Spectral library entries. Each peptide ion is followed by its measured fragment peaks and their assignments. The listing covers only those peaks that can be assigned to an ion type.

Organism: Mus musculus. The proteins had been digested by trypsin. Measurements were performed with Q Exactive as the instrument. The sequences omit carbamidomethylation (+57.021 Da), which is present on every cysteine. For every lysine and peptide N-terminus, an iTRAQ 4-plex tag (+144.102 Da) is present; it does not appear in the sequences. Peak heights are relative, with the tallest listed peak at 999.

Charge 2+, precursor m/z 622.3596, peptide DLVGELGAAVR
145.108:218 whole tag
175.119:541 y(1)
232.141:100 a(1)
260.136:735 b(1)
345.225:263 y(3)
373.220:456 b(2)
444.293:156 a(3)
472.289:174 b(3)
473.284:163 y(5)
529.309:85 b(4)
586.367:309 y(6)
658.354:219 b(5)
715.409:104 y(7)
772.431:999 y(8)
828.461:111 b(7)
871.500:456 y(9)
984.583:491 y(10)
Match confidence: high, 99%

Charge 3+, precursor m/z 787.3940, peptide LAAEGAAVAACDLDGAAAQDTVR
133.043:84 immonium C(cam)
145.108:90 whole tag
175.119:219 y(1)
201.123:56 int TV
244.093:55 int QD
258.193:69 b(1)
276.065:178 int CD
329.230:61 b(2)
347.101:91 int ACD
375.235:216 y(3)
400.268:134 b(3)
490.261:84 y(4)
529.310:177 b(4)
586.332:251 b(5)
618.321:101 y(5)
629.374:70 a(6)
657.369:612 b(6)
689.358:242 y(6)
728.406:999 b(7)
760.395:289 y(7)
827.475:297 b(8)
831.432:82 y(8)
888.453:445 y(9)
898.513:144 b(9)
1003.480:301 y(10)
1116.564:82 y(11)
1231.592:66 y(12)
Match confidence: high, 99%